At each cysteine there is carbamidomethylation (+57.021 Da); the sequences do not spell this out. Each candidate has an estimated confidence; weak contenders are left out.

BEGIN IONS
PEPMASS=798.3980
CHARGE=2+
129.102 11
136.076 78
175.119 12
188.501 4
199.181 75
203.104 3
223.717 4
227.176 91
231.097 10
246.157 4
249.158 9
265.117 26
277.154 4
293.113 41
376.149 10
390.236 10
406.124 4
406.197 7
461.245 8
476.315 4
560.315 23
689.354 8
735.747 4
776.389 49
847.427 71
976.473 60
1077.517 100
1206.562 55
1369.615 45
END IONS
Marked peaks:
| m/z | ion |
|---|---|
| 175.119 | y1 +R |
| 246.157 | y2 +A |
| 461.245 | y4 +NT |
| 560.315 | y5 +V |
| 689.354 | y6 +E |
| 776.389 | y7 +S |
| 847.427 | y8 +A |
| 976.473 | y9 +E |
| 1077.517 | y10 +T |
| 1206.562 | y11 +E |
| 1369.615 | y12 +Y |
| 227.176 | b2 +IL |
| 390.236 | b3 +Y |
| 199.181 | a2 |
| 203.104 | int. ET-CO |
| 231.097 | int. ET |
| 249.158 | int. LY-CO |
| 265.117 | int. YE-CO |
| 277.154 | int. LY |
| 293.113 | int. YE |
| 406.197 | int. LYE |
| 136.076 | Y immonium |
Best hit: ILYETEASEVNTAR - 0.99
PTMs: none; Precursor mass error: -1.5 ppm; Share of listed intensity explained: 95%; Backbone bonds with an ion: 11 of 13; Source protein: Large ribosomal subunit protein uL23 (rpl23p, A0A060HMA4); Taxon: Nitrososphaera viennensis; Order taken from the database: N11-T12

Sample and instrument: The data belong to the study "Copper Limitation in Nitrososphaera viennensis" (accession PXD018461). The sample analysed here came from Nitrososphaera viennensis EN76. Recorded for this sample: strain: EN76; material: cells; treatment: copper limitation (TETA chelator); time: 13 days; extract: TRIzol protein extract. Enzyme: trypsin. The instrument was Q Exactive Plus. The software merged each recognised isotope cluster into one peak at charge 1.